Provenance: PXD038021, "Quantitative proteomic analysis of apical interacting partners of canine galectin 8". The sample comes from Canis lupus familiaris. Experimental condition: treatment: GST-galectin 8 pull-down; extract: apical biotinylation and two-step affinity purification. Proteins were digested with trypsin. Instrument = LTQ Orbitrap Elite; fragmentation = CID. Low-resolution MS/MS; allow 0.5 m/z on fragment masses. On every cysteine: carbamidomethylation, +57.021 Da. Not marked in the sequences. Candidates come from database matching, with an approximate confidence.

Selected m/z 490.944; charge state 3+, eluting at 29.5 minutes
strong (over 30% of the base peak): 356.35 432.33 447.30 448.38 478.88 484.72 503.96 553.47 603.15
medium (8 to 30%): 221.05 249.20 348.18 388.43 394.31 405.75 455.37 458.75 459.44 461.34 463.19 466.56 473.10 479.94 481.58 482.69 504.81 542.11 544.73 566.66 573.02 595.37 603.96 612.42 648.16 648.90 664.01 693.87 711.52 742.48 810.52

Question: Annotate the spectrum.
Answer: 348.18 b3-H2O | 356.35 y6²⁺ | 405.75 y7²⁺ | 455.37 y8²⁺ | 503.96 y9²⁺ | 553.47 y10²⁺ | 595.37 y5-NH3 | 603.15 y11²⁺ | 612.42 y5 | 648.90 b12²⁺ | 711.52 y6 | 810.52 y7

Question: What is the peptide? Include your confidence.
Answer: EHVVPVVVSHNVR [99%]

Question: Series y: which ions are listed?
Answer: y5, y6, y7, y8, y9, y10 and y11.

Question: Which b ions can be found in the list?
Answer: b12.

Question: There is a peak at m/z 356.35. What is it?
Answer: m/z 356.35 is labelled y6²⁺, which refers to the last 6 residues (VSHNVR), charge 2+.

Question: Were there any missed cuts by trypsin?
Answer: None.